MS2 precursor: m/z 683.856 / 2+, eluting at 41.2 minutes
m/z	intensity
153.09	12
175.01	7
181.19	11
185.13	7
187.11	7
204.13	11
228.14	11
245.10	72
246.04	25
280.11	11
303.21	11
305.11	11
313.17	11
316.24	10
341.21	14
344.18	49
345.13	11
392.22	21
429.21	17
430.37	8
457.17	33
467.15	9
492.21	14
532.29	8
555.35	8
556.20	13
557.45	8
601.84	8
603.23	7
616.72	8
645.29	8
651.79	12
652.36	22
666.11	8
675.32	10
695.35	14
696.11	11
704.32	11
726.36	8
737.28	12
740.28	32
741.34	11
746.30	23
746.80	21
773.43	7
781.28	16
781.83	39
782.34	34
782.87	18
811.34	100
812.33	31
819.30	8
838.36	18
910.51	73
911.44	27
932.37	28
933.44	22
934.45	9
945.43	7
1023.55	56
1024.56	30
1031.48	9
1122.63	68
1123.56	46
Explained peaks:
| m/z | ion |
|---|---|
| 204.13 | y2 +GK |
| 305.11 | y3 +T |
| 392.22 | y4 +S |
| 555.35 | y5 +Y |
| 740.28 | y7 +GQ |
| 811.34 | y8 +A |
| 910.51 | y9 +V |
| 1023.55 | y10 +L |
| 1122.63 | y11 +V |
| 245.10 | b2 +PM[Oxidation] |
| 344.18 | b3 +V |
| 457.17 | b4 +L |
| 556.20 | b5 +V |
| 187.11 | y2-NH3 |
| 316.24 | a3 |
| 429.21 | a4 |
| 741.34 | y7 M+1 |
| 812.33 | y8 M+1 |
| 911.44 | y9 M+1 |
| 1024.56 | y10 M+1 |
| 1123.56 | y11 M+1 |
Plausible peptides: {"PM[Oxidation]VLVAGQYSTGK": "probable", "P[Oxidation]MVLVAGQYSTGK": "unlikely"}
The fragments leave the site open.
Chemical formula: C60H99N15O19S; Calculated monoisotopic mass: 1365.6962 Da; Intensity explained: 56%; Backbone bonds with an ion: 9 of 12; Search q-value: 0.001; Species: Homo sapiens

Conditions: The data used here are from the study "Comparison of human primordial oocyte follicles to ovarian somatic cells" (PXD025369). Sample: Homo sapiens. The protease here was trypsin. Mass spectrometer: Orbitrap Eclipse. Fragmentation method: HCD. Low-resolution MS/MS; allow 0.5 m/z on fragment masses.